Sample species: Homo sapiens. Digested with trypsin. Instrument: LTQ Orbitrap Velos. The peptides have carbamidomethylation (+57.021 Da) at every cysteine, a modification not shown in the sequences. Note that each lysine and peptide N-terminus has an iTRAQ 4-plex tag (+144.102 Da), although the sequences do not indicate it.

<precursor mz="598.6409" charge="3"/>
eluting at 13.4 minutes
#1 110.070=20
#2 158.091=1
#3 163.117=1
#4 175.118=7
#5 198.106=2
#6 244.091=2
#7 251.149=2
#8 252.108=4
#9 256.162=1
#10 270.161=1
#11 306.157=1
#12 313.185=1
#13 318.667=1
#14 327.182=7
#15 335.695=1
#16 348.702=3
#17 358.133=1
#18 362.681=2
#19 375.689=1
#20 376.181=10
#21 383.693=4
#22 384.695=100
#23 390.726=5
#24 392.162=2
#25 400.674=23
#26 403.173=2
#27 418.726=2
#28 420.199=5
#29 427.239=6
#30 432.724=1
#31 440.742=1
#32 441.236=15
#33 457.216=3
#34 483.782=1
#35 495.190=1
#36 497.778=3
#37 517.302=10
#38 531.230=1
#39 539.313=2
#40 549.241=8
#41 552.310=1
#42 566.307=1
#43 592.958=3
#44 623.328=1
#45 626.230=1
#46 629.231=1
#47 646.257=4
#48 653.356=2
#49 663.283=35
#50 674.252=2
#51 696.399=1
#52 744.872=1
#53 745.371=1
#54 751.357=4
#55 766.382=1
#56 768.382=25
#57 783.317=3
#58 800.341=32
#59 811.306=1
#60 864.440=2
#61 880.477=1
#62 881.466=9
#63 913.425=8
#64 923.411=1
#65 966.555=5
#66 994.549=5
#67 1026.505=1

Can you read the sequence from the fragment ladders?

For precursor m/z 598.6409 and charge 3+: neutral mass 1792.901 Da.

y series, reading in from the C-terminus, initial value water plus a proton (19.018):
y1 175.118: +156.100 = R
y2 306.157: +131.039 = M
y3 420.199: +114.042 = N
y4 549.241: +129.042 = E
y5 663.283: +114.042 = N
y6 800.341: +137.058 = H
y7 913.425: +113.084 = L/I
y8 1026.505: +113.080 = L/I
Delta mass, final y ion to intact peptide (MH+): 767.40 = a stretch of undetermined residues

From a start of one proton (1.007), the b ions read from the N-terminal end:
b(n) 539.313: +538.306 = a stretch of undetermined residues
b(n) 653.356: +114.043 = N
b(n) 768.382: +115.026 = D
b(n) 881.466: +113.084 = L/I
b(n) 994.549: +113.083 = L/I

From these steps alone: [gap 538.306]NDLLHNENMR. L = Leu or Ile.

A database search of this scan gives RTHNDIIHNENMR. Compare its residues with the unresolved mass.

Gap 538.306 -> [iTRAQ4plex]-RTH (538.310)
Total: 1792.887 Da calculated, 1792.901 Da from the precursor.

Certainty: almost certain, 99%
Marked peaks: 110.070 (H immonium); 158.091 (y1-NH3); 175.118 (y1); 244.091 (internal-NE); 251.149 (internal-IH); 252.108 (internal-HN); 270.161 (b3++); 306.157 (y2); 318.667 (b4-NH3++); 327.182 (b4++); 358.133 (internal-NEN); 375.689 (b5-H2O++); 376.181 (b5-NH3++); 384.695 (b5++); 392.162 (y6-NH3++); 400.674 (y6++); 403.173 (y3-NH3); 420.199 (y3); 432.724 (b6-NH3++); 441.236 (b6++); 457.216 (y7++); 495.190 (internal-HNEN); 497.778 (b7++); 531.230 (y4-H2O); 539.313 (b3); 549.241 (y4); 566.307 (b8++); 592.958 (prec-NH3+++); 623.328 (b9++); 646.257 (y5-NH3); 653.356 (b4); 663.283 (y5); 744.872 (b11++); 745.371 (b11++ M+1); 751.357 (b5-NH3); 768.382 (b5); 783.317 (y6-NH3); 800.341 (y6); 864.440 (b6-NH3); 881.466 (b6); 913.425 (y7); 966.555 (a7); 994.549 (b7); 1026.505 (y8)